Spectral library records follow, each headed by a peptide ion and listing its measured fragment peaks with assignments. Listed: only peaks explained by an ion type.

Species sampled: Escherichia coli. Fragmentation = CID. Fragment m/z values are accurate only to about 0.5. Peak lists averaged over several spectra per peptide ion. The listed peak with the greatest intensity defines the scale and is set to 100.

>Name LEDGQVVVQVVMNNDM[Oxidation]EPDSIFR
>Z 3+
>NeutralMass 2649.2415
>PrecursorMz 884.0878
#m/z	INTENSITY %	assignment
624.20	7	b6-H2O
677.30	31	y11++
723.20	10	b7-H2O
734.10	81	y6
741.20	22	b7
742.60	92	y12++
792.40	86	y13++
822.20	9	b8-H2O
840.30	65	b8
841.60	60	y14++
863.40	15	y7
955.60	100	y16++
968.30	21	b9
1005.20	44	y17++
1010.40	10	y8
1054.50	12	y18++
1067.30	33	b10
1068.40	16	b10 13C
1166.30	62	b11
1167.50	30	b11 13C
1297.60	23	b12
1353.50	9	y11
Estimated confidence: confident, 99%

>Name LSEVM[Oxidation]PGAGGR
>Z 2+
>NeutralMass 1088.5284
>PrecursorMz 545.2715
#m/z	INTENSITY %	assignment
201.10	3	b2
289.20	12	y3
312.10	6	b3-H2O
360.30	5	y4
411.30	3	b4-H2O
417.30	5	y5
429.40	8	b4
514.30	100	y6
515.30	29	y6 13C
536.40	20	precursor-H2O++
558.30	9	b5-H2O
576.30	22	b5
577.30	5	b5 13C
661.20	42	y7
673.50	6	b6
760.30	21	y8
761.40	8	y8 13C
889.50	7	y9
Estimated confidence: confident, 99%